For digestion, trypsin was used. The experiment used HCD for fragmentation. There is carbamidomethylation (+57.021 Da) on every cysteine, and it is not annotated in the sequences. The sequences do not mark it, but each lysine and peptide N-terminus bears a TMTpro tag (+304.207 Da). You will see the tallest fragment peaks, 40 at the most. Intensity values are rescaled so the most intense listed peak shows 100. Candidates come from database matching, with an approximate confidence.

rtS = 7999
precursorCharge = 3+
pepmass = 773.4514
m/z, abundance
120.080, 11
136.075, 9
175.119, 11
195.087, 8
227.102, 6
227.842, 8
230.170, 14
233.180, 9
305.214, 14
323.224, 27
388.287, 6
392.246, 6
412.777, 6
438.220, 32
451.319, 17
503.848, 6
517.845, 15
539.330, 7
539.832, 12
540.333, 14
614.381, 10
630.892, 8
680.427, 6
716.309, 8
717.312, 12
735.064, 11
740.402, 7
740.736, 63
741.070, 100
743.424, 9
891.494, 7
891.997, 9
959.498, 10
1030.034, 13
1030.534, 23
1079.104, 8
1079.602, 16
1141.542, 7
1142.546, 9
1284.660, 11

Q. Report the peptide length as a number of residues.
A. Length: 12 residues.

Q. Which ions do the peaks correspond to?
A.
451.319: y1
614.381: y2
743.424: y3
959.498: y5
1284.660: y8
392.246: b1
412.777: b2^2
517.845: b4^2
630.892: b6^2
680.427: b7^2
136.075: imm Y
305.214: cleaved tag

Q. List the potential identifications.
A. SKPLPEVTDEYK
Posterior probability: 0.99
Competing matches: nothing close

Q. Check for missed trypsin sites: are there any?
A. The peptide contains none.

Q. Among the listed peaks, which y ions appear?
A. y1, y2, y3, y5 and y8.

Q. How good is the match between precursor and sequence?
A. The calculated m/z equals 773.4523; accordingly, the error equals -1.2 ppm.